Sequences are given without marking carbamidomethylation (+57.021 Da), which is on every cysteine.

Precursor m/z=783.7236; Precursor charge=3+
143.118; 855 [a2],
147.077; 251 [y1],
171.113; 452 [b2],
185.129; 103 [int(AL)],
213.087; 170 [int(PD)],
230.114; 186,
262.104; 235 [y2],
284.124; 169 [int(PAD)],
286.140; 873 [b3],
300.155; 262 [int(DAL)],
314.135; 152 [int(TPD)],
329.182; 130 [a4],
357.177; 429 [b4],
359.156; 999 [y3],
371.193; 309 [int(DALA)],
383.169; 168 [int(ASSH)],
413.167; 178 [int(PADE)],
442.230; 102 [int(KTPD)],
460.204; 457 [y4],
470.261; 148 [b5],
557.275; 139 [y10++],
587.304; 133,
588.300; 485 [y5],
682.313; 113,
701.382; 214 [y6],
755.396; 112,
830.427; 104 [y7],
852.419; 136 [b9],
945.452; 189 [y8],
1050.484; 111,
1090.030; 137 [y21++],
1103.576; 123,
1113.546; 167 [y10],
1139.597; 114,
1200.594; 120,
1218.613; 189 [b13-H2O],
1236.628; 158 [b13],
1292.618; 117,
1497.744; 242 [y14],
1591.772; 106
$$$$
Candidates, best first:
1. AVDALASSHPLSSPADEIKTPDQ - 0.99
Mods: none
Formula: C100H161N27O38
Calculated mass: 2348.1496 Da
Matched intensity: 87%
Backbone bonds with an ion: 14 of 22
From protein: Aminopeptidase N (Anpep, P97449)

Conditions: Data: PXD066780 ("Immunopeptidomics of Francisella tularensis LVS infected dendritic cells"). Digestion protocol: none (no protease). Instrument | Q Exactive.